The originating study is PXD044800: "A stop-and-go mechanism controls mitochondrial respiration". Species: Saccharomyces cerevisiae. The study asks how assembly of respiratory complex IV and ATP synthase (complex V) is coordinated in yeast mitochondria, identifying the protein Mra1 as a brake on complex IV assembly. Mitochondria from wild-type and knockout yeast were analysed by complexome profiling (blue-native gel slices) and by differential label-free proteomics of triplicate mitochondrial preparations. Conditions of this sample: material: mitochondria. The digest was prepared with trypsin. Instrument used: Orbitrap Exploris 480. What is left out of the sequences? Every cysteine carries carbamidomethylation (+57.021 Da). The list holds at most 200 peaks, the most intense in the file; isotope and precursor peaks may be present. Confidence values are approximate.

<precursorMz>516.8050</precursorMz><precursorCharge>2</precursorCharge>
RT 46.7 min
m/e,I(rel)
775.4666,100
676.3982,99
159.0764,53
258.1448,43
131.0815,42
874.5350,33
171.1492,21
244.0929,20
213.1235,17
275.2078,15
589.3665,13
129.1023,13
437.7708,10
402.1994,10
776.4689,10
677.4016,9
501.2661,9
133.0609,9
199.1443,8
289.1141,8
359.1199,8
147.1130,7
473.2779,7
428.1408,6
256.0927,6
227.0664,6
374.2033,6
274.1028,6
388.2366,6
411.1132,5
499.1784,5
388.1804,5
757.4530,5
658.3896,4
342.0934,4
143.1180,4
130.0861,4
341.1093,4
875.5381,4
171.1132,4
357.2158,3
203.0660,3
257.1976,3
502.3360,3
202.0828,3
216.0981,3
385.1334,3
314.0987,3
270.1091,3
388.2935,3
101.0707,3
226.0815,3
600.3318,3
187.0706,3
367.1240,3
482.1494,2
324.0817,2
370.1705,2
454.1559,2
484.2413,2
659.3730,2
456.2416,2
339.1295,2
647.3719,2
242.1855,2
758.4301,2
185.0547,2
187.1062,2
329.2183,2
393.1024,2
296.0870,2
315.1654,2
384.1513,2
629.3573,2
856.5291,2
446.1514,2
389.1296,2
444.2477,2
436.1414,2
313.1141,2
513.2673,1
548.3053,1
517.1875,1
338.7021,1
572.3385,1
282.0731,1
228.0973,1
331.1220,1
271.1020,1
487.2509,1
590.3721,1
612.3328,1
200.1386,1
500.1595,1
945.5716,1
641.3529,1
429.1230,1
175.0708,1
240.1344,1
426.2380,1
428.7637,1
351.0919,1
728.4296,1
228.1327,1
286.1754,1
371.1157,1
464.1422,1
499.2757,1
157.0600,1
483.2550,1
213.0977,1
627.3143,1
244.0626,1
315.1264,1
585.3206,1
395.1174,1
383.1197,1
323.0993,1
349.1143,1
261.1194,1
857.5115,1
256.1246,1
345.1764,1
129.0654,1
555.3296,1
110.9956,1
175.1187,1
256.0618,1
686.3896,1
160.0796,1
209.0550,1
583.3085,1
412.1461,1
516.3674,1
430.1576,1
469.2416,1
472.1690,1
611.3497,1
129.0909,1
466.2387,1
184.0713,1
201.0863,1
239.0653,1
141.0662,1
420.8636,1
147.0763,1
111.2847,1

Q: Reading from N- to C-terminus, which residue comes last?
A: Lysine (K)

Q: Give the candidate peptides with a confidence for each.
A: SAVVSSNIKK
Est. probability: 99%

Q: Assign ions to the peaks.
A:
129.1023 y(1)-H2O
130.0861 y(1)-NH3
131.0815 a(2)
141.0662 b(2)-H2O
143.1180 internal AV-CO
147.0763 internal SS-CO
147.1130 y(1)
157.0600 internal SS-H2O
159.0764 b(2)
160.0796 b(2) M+1
171.1132 internal AV
171.1492 internal VV-CO
175.0708 internal SS
184.0713 internal SN-H2O
187.1062 internal VS
199.1443 internal VV
200.1386 internal NI-CO
202.0828 internal SN
228.1327 internal NI
240.1344 b(3)-H2O
242.1855 internal IK
257.1976 y(2)-H2O
258.1448 b(3)
271.1020 internal SSN-H2O
275.2078 y(2)
286.1754 internal VVS
289.1141 internal SSN
315.1654 internal SNI
329.2183 a(4)
338.7021 y(6)^2+
357.2158 b(4)
388.1804 internal VSSN
388.2366 y(7)^2+
388.2935 y(3)
402.1994 internal SSNI
426.2380 b(5)-H2O
428.7637 y(8)-H2O^2+
437.7708 y(8)^2+
444.2477 b(5)
502.3360 y(4)
513.2673 b(6)-H2O
572.3385 y(5)-NH3
589.3665 y(5)
590.3721 y(5) M+1
627.3143 b(7)-H2O
658.3896 y(6)-H2O
659.3730 y(6)-NH3
676.3982 y(6)
677.4016 y(6) M+1
757.4530 y(7)-H2O
775.4666 y(7)
776.4689 y(7) M+1
856.5291 y(8)-H2O
857.5115 y(8)-NH3
874.5350 y(8)
875.5381 y(8) M+1
945.5716 y(9)

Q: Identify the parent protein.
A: Cytochrome b-c1 complex subunit 2, mitochondrial (QCR2, P07257), residues 294 to 303.

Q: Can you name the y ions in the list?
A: y1, y2, y3, y4, y5, y6, y7, y8 and y9.

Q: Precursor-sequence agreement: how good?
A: The calculated m/z is 516.8060, so the error is -2.0 ppm.